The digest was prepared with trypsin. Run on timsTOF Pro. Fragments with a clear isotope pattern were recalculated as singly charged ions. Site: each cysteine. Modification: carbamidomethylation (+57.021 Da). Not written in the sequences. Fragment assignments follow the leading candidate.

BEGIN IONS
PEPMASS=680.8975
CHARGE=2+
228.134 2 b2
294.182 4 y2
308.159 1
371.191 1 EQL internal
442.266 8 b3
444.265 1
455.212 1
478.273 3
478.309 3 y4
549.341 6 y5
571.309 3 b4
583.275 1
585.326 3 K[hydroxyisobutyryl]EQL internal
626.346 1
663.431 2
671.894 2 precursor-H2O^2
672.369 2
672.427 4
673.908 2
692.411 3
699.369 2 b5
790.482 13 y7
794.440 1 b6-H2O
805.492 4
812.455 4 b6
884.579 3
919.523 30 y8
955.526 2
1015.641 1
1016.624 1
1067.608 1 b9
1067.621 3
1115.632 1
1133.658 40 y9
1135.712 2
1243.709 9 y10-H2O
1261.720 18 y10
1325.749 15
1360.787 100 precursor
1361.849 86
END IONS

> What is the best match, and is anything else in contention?
1. VQK[hydroxyisobutyryl]EQLAAIFK - 90%

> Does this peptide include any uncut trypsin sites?
Missed sites: 0.

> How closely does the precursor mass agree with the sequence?
Since the calculated m/z is 680.8954, the error works out to +3.1 ppm.

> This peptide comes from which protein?
Matrix-remodeling-associated protein 7 (Mxra7, Q9CZH7), residues 142 to 152.